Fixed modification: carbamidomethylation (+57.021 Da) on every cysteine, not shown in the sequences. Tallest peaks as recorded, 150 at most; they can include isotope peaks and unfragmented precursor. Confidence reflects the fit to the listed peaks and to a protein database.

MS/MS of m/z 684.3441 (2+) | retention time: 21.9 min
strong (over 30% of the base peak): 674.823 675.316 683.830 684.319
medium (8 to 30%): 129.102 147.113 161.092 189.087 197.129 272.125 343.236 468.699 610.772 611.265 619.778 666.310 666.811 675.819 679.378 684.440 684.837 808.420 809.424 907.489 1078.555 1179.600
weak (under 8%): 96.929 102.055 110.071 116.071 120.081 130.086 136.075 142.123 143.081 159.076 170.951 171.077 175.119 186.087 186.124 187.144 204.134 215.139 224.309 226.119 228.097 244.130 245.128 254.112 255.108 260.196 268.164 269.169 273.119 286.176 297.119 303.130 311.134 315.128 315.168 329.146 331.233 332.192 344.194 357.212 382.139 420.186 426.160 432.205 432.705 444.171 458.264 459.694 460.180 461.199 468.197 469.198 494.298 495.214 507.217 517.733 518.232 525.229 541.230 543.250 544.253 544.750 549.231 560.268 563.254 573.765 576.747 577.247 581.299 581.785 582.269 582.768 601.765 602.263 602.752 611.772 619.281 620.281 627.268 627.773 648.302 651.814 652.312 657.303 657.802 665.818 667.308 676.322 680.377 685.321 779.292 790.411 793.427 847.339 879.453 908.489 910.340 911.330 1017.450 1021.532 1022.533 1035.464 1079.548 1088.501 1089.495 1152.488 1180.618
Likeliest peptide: STTGNVEGQYAIK
Chance of being right: 0.99
Other possibilities: n/a
Modified residues: none
Calculated monoisotopic mass: 1366.6729 Da
Precursor error: +0.6 ppm
Matched intensity: 26%
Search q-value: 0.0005
Protein match: Cysteine proteinase (PSYICH_LOCUS10992, A0A9P0D6J4)
Position in protein: 748-760
Species: Psylliodes chrysocephalus
Measured neutral mass: 1366.674 Da
Order not shown by the fragments: S1-T2, G8-Q9
Fragment annotation: 147.113 y1, 260.196 y2, 331.233 y3, 494.298 y4, 679.378 y6, 808.420 y7, 907.489 y8, 1021.532 y9, 1078.555 y10, 1179.600 y11, 189.087 b2, 461.199 b5, 560.268 b6, 129.102 y1-H2O, 130.086 y1-NH3, 790.411 y7-H2O, 581.299 y11-H2O²⁺, 581.785 y11-NH3²⁺, 171.077 b2-H2O, 272.125 b3-H2O, 329.146 b4-H2O, 444.171 b5-NH3, 161.092 a2, 255.108 int TGN-H2O, 273.119 int TGN, 297.119 int EGQ-H2O, 315.128 int EGQ, 420.186 int GQYA, 102.055 imm. E, 136.075 imm. Y, 680.377 y6 iso1, 809.424 y7 iso1, 908.489 y8 iso1, 1022.533 y9 iso1

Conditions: Species of origin: Psylliodes chrysocephalus. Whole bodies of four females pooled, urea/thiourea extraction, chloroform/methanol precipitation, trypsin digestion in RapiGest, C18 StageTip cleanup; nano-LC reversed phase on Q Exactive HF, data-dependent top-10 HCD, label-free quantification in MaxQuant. Recorded for this sample: material: whole body, adult females (pool of 4). Protease: trypsin. MS/MS fragmentation: HCD.